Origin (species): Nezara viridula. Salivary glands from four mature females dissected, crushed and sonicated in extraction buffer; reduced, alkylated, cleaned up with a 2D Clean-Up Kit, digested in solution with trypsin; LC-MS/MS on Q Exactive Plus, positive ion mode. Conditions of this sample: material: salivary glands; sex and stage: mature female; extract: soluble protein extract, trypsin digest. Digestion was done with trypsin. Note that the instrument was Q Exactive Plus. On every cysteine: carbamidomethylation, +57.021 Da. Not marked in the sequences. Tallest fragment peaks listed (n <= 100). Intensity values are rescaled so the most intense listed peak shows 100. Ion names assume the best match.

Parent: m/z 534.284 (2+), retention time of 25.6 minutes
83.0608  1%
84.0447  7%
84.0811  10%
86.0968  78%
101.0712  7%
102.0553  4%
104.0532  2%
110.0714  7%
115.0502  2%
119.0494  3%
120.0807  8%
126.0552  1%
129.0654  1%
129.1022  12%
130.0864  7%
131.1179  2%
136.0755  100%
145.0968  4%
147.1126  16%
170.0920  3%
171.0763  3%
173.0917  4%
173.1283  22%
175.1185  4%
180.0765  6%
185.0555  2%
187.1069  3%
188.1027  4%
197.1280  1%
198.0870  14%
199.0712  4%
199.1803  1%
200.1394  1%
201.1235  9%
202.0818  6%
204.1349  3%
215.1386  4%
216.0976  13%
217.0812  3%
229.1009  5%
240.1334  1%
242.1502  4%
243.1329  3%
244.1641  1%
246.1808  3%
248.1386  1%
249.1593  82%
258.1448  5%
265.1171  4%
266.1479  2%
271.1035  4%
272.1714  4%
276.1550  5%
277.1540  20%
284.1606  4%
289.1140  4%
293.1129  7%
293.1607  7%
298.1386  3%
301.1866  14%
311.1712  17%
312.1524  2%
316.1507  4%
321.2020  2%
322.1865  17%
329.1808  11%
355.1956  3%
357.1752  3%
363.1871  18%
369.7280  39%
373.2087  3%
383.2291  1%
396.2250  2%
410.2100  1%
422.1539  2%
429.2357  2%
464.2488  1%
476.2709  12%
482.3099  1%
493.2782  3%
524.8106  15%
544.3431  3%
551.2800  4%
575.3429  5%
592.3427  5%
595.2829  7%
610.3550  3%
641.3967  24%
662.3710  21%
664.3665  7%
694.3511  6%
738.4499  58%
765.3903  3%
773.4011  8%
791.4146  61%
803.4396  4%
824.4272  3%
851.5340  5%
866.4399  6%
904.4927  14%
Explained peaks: y1 +K (147.1126), y2 +E (276.1550), y3 +S (363.1871), y4 +I (476.2709), y5 +V (575.3429), y6 +S (662.3710), y7 +E (791.4146), y8 +L (904.4927), b2 +YL (277.1540), y1-H2O (129.1022), y1-NH3 (130.0864), y2-H2O (258.1448), y7-H2O (773.4011), a2 (249.1593), internal-IS-CO (173.1283), internal-SV (187.1069), internal-ES-H2O (199.0712), internal-IS (201.1235), internal-LE-CO (215.1386), internal-ES (217.0812), internal-LE (243.1329), internal-ESV-H2O (298.1386), internal-ESV (316.1507), internal-LESV (429.2357), E-H2O immonium (84.0447), K-NH3 immonium (84.0811), L/I immonium (86.0968), E immonium (102.0553), Y immonium (136.0755)
Best hit: YLESVISEK - 0.99
Formula: C48H78N10O17; Share of listed intensity explained: 56%; Bond coverage: 8 of 8; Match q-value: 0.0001; Source protein: Protein lava lamp-like (NEZAVI_LOCUS9771, A0A9P0HDU5); Protein positions: 1990-1998; Neutral mass: 1066.553 Da; Order taken from the database: none
Likely co-fragmented peptide: QSLPPGLQVK, charge 2, m/z 533.82; its peaks: b2 (216.0976), y2 (246.1808), b3 (329.1808), y5 (544.3431), y6 (641.3967), y7 (738.4499), y8 (851.5340)